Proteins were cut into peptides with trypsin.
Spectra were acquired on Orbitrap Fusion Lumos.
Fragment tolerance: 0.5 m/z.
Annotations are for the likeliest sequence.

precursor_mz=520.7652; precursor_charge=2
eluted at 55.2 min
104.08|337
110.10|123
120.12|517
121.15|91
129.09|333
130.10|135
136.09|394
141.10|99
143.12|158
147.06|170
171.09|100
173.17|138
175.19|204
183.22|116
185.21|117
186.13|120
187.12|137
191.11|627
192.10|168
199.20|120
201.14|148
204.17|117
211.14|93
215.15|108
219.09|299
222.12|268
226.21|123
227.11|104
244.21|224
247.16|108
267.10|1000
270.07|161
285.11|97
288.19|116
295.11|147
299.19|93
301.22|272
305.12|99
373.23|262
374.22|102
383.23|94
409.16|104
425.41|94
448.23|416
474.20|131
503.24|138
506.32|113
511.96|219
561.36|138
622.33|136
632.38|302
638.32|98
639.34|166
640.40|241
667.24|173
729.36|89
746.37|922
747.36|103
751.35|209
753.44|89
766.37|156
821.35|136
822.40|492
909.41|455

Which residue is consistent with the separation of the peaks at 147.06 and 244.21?
The residue mass of proline (P) is 97.05, which matches the gap of 97.15.

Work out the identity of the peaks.
y1+ 147.06
y2+ 244.21
y3+ 301.22
y4+ 448.23
y5+ 561.36
y6+ 632.38
y7+ 746.37
y8+ 909.41
b2+ 295.11
b3+ 409.16
y1-H2O+ 129.09
y7-NH3+ 729.36
a2+ 267.10
precursor-H2O++ 511.96
F immonium 120.12
Y immonium 136.09
y7+ isotope 747.36

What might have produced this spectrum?
MYNAIFGPK (prob. 0.99)

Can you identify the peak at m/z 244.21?
What appears at m/z 244.21 is y2+, namely the last 2 residues (PK), charge 1+.

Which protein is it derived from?
Uncharacterized protein (SPN3US_0018, G5DEB1), residues 605 to 613.

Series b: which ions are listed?
b2 and b3.

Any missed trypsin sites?
No.